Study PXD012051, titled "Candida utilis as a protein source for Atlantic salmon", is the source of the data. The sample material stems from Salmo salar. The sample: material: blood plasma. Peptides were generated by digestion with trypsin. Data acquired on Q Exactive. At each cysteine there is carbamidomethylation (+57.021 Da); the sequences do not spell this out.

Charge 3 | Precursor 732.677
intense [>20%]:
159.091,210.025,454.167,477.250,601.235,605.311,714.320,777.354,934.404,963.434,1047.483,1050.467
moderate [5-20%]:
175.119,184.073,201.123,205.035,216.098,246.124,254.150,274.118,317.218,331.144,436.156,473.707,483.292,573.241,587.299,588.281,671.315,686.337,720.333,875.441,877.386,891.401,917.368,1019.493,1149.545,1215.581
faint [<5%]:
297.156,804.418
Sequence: (+43.01)-EGSHFIYGIVSWGDQCGLK 0.90
Modified residues: carbamylation on the N-terminus
Bonds covered: 13 of 18
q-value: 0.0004
Stretches of unproven order: E1-H4, G17-K19
Interpreted peaks: 159.09 -> immonium W; 246.12 -> internal SW-CO; 274.12 -> internal SW; 317.22 -> y3; 331.14 -> internal CGL; 436.16 -> b4-H2O; 454.17 -> b4; 473.71 -> y8-NH3^2; 477.25 -> y4; 573.24 -> a5; 588.28 -> y5-NH3; 601.24 -> b5; 605.31 -> y5; 714.32 -> b6; 720.33 -> y6; 777.35 -> y7; 877.39 -> b7; 934.40 -> b8; 963.43 -> y8; 1019.49 -> a9; 1047.48 -> b9; 1050.47 -> y9; 1149.55 -> y10; 1215.58 -> b11-H2O